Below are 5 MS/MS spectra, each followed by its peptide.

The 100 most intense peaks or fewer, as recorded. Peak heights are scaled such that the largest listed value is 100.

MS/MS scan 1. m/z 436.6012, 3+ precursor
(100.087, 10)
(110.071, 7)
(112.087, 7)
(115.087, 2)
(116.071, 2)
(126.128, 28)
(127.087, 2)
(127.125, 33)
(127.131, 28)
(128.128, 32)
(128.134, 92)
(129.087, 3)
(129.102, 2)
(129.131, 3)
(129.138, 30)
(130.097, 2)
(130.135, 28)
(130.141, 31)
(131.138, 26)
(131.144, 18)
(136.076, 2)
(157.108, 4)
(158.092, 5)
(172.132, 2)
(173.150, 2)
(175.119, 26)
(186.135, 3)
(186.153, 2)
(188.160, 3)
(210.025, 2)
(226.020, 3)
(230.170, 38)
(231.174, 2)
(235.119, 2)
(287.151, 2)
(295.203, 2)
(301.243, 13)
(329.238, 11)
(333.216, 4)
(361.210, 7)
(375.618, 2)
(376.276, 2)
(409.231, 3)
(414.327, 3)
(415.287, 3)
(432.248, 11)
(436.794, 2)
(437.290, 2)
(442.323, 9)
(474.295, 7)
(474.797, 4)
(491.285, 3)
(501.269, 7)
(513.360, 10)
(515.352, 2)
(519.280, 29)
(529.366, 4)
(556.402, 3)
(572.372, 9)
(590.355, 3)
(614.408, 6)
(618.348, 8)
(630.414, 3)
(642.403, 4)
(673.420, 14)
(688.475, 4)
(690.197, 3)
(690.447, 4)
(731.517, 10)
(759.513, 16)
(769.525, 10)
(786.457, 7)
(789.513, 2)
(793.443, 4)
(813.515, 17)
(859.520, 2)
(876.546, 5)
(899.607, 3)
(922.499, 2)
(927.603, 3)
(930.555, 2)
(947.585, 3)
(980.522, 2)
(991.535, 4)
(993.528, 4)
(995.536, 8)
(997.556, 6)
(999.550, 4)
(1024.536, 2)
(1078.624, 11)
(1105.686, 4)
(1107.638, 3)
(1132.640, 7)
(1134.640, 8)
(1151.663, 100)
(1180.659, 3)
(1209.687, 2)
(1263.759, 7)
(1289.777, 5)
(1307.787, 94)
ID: (tmt)-MASVTGK(tmt)R
Probability correct: 99%
Peaks accounted for:
112.087 imm. R-NH3
126.128 reporter
127.125 reporter
127.131 reporter
128.128 reporter
128.134 reporter
129.131 reporter
129.138 reporter
130.135 reporter
130.141 reporter
131.138 reporter
131.144 reporter
157.108 y1-H2O
158.092 y1-NH3
175.119 y1
230.170 whole tag
231.174 whole tag isotope
295.203 y3²⁺
333.216 a1
361.210 b1
432.248 b2
474.295 y7²⁺
474.797 y7²⁺ isotope
491.285 a3
501.269 b3-H2O
515.352 y2-NH3
519.280 b3
572.372 y3-NH3
590.355 a4
618.348 b4
673.420 y4-NH3
690.447 y4
789.513 y5
859.520 y6-NH3
876.546 y6
930.555 y7-NH3
947.585 y7
1307.787 p

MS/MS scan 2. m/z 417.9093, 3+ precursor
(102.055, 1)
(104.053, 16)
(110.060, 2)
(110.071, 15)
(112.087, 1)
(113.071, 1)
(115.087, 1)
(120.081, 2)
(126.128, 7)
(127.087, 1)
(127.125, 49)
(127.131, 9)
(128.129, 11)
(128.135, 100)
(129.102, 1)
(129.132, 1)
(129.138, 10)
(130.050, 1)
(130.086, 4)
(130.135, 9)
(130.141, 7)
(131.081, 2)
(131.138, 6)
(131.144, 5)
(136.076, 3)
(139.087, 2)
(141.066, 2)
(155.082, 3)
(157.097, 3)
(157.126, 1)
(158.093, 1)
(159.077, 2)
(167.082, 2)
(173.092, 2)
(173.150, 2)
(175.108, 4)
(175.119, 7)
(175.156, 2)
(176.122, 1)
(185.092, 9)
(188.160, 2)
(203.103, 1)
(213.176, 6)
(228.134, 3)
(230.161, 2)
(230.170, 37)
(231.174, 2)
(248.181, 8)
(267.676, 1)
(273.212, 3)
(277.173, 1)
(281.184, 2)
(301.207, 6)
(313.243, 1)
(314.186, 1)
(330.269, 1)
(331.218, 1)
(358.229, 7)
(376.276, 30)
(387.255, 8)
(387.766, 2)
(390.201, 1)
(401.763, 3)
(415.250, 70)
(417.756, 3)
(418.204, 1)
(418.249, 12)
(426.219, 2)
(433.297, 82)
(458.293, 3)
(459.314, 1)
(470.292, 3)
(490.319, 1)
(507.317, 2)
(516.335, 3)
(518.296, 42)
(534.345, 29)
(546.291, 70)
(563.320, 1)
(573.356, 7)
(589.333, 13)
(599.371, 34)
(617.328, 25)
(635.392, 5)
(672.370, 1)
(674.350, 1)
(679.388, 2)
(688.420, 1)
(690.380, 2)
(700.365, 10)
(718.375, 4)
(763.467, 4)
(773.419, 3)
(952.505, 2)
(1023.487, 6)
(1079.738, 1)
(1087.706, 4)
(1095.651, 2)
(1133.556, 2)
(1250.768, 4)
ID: (tmt)-AGGMATTGK(tmt)
Probability correct: 99%
Peaks accounted for:
104.053 imm. M
126.128 reporter
127.125 reporter
127.131 reporter
128.129 reporter
128.135 reporter
129.132 reporter
129.138 reporter
130.135 reporter
130.141 reporter
131.081 internal-TG-CO
131.138 reporter
131.144 reporter
141.066 internal-TG-H2O
155.082 internal-AT-H2O
159.077 internal-TG
173.092 internal-AT
175.108 internal-TT-CO
185.092 internal-TT-H2O
203.103 internal-TT
230.170 whole tag
231.174 whole tag isotope
267.676 y3²⁺
273.212 a1
301.207 b1
358.229 b2
376.276 y1
387.255 a3
415.250 b3
433.297 y2
516.335 y3-H2O
518.296 a4
534.345 y3
546.291 b4
589.333 a5
617.328 b5
635.392 y4
688.420 y5-H2O
690.380 a6
700.365 b6-H2O
718.375 b6

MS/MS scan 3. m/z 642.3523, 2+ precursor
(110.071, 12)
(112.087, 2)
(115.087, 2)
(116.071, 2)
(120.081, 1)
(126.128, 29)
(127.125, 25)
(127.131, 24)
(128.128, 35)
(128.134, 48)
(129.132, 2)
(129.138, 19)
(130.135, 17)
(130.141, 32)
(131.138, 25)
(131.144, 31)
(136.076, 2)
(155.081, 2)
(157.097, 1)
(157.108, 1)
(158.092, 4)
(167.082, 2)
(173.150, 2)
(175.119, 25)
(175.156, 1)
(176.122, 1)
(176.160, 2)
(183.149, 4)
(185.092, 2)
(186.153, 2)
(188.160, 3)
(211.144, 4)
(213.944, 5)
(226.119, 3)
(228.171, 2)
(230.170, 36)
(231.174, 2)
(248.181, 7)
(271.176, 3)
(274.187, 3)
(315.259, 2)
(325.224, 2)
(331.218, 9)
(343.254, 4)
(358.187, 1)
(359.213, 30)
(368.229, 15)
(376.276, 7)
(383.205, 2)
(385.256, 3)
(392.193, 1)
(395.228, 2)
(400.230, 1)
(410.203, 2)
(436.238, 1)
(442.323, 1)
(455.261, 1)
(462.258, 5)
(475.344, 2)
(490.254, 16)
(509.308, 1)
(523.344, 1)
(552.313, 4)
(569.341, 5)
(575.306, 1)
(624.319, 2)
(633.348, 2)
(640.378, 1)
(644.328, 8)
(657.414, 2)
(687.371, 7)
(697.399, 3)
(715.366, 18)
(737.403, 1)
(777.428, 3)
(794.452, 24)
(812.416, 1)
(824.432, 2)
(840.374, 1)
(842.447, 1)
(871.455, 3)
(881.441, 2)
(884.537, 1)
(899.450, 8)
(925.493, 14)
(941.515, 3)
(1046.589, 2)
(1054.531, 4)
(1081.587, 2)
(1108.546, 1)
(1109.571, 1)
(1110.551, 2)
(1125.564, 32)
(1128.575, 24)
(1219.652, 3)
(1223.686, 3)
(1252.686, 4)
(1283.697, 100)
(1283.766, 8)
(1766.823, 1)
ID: (tmt)-EMPGAPSPLR
Probability correct: 99%
Peaks accounted for:
112.087 imm. R-NH3
126.128 reporter
127.125 reporter
127.131 reporter
128.128 reporter
128.134 reporter
129.132 reporter
129.138 reporter
130.135 reporter
130.141 reporter
131.138 reporter
131.144 reporter
157.108 y1-H2O
158.092 y1-NH3
175.119 y1
176.122 y1 isotope
226.119 internal-PGA
230.170 whole tag
231.174 whole tag isotope
271.176 y2-NH3
331.218 a1
359.213 b1
368.229 y3-NH3
385.256 y3
395.228 internal-PSPL
410.203 internal-PGAPS
455.261 y4-NH3
462.258 a2
490.254 b2
552.313 y5-NH3
569.341 y5
633.348 p-H2O²⁺
640.378 y6
644.328 b4
687.371 a5
697.399 y7
715.366 b5
777.428 y8-NH3
794.452 y8
812.416 b6
871.455 a7
881.441 b7-H2O
899.450 b7
925.493 y9
1283.697 p

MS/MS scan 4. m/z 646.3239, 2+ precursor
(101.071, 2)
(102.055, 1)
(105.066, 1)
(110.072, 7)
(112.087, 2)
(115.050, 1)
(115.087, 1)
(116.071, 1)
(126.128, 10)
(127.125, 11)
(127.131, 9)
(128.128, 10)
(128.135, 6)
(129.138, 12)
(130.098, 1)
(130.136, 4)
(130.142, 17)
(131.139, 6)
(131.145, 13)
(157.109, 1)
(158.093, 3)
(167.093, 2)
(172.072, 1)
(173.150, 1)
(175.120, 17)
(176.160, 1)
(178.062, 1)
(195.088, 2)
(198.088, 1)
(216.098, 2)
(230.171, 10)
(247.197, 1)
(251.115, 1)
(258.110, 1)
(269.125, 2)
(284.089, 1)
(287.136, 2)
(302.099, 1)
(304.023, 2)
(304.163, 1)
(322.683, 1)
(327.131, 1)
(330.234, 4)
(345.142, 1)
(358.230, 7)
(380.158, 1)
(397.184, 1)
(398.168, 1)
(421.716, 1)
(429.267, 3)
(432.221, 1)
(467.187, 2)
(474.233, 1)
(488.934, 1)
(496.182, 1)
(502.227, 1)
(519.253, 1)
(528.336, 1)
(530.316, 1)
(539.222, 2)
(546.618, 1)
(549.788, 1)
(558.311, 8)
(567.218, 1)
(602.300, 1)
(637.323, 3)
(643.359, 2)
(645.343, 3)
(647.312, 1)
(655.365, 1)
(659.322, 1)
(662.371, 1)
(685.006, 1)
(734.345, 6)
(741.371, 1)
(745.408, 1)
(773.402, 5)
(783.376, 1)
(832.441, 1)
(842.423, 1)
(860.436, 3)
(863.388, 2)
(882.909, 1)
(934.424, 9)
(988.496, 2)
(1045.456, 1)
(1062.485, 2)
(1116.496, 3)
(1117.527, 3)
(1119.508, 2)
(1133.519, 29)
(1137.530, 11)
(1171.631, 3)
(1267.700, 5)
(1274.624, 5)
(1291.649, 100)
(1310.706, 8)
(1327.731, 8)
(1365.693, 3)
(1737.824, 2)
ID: (tmt)-QAESQSQER
Probability correct: 99%
Peaks accounted for:
101.071 imm. Q
102.055 imm. E
112.087 imm. R-NH3
126.128 reporter
127.125 reporter
127.131 reporter
128.128 reporter
128.135 reporter
129.138 reporter
130.136 reporter
130.142 reporter
131.139 reporter
131.145 reporter
157.109 y1-H2O
158.093 y1-NH3
175.120 y1
230.171 whole tag
287.136 y2-NH3
304.163 y2
327.131 internal-ESQ-H2O
330.234 a1
345.142 internal-ESQ
358.230 b1
429.267 b2
432.221 y3
502.227 y4-NH3
519.253 y4
530.316 a3
558.311 b3
637.323 p-H2O²⁺
734.345 y6
745.408 a5
773.402 b5
832.441 a6
842.423 b6-H2O
860.436 b6
863.388 y7
934.424 y8
988.496 b7
1117.527 b8
1291.649 p

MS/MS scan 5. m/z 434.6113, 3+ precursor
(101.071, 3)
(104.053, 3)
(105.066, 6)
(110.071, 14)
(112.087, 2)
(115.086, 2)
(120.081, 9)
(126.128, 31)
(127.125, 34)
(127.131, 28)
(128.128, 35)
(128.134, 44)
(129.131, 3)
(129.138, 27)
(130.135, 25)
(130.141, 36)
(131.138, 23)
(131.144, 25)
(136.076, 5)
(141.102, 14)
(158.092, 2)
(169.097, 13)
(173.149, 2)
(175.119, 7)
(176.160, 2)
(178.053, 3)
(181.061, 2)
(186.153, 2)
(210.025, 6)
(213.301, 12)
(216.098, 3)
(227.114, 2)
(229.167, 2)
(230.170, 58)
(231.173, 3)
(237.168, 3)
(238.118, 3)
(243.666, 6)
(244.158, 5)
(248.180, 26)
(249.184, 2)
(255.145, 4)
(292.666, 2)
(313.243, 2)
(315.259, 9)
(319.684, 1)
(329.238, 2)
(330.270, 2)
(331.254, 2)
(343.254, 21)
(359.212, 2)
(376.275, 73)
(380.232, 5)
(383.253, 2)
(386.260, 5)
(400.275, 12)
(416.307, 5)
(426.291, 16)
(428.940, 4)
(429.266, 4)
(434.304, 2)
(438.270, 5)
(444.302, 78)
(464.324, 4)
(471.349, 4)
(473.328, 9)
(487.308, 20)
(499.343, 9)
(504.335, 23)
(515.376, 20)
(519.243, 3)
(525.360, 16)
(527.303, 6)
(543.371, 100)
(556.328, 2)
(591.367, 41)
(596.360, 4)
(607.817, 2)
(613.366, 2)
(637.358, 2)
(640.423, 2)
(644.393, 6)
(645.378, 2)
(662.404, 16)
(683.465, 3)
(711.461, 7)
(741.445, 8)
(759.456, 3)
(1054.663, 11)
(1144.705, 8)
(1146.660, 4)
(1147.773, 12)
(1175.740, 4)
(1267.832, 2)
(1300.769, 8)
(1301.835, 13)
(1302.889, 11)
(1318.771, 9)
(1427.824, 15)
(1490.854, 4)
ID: (tmt)-ITVPASQK(tmt)
Probability correct: 99%
Peaks accounted for:
101.071 imm. Q
126.128 reporter
127.125 reporter
127.131 reporter
128.128 reporter
128.134 reporter
129.131 reporter
129.138 reporter
130.135 reporter
130.141 reporter
131.138 reporter
131.144 reporter
141.102 internal-PA-CO
169.097 internal-PA
216.098 internal-SQ
230.170 whole tag
231.173 whole tag isotope
244.158 y2-NH3²⁺
315.259 a1
343.254 b1
376.275 y1
380.232 y5²⁺
416.307 a2
426.291 b2-H2O
428.940 p-NH3³⁺
444.302 b2
487.308 y2-NH3
504.335 y2
515.376 a3
525.360 b3-H2O
543.371 b3
591.367 y3
640.423 b4
644.393 y4-H2O
645.378 y4-NH3
662.404 y4
683.465 a5
711.461 b5
741.445 y5-H2O
759.456 y5

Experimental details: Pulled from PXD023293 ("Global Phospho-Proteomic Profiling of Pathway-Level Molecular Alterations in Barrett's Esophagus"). The sample is from Homo sapiens. Digested with trypsin. Instrument of acquisition: Q Exactive HF-X. Fragment m/z values are singly charged equivalents where a charge could be assigned, and as recorded otherwise.